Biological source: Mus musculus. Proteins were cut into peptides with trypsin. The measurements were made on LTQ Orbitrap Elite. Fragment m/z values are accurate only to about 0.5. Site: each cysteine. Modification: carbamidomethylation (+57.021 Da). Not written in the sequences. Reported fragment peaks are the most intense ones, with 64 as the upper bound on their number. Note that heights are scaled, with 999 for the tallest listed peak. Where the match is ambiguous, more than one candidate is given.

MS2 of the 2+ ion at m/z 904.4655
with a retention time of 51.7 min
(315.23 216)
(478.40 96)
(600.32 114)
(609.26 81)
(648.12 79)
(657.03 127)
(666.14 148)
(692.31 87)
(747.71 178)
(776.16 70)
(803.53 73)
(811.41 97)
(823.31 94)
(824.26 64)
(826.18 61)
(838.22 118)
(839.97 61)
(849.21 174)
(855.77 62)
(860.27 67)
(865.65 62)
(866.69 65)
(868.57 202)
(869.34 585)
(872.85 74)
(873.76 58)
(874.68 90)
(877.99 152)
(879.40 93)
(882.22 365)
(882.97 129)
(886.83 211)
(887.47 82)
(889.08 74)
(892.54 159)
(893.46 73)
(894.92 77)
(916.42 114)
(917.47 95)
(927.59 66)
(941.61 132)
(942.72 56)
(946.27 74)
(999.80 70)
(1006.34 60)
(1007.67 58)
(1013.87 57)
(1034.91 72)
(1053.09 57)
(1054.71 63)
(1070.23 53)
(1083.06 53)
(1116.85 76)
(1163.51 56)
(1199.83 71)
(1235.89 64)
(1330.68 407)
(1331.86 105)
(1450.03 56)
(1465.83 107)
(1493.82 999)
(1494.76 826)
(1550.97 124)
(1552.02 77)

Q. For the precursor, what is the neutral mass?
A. Computed: 1806.916 Da. Method: (m/z − 1.00728) × 2.

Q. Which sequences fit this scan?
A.
#1 TRPPEGYDTVTLYPKA: 99%

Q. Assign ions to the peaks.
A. 315.23 -> y3 | 478.40 -> y4 | 609.26 -> b11^2 | 666.14 -> b12^2 | 692.31 -> y6 | 776.16 -> y14^2 | 892.54 -> y8 | 893.46 -> y8 iso1 | 916.42 -> b8 | 1007.67 -> y9 | 1330.68 -> b12 | 1331.86 -> b12 iso1 | 1493.82 -> b13 | 1494.76 -> b13 iso1 | 1550.97 -> y14 | 1552.02 -> y14 iso1

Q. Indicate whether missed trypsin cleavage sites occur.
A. n = 1; after K15.

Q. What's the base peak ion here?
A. The annotation at m/z 1493.82 is b13, which stands for the first 13 residues (TRPPEGYDTVTLY), charge 1+.

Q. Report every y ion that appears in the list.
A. y3, y4, y6, y8, y9 and y14.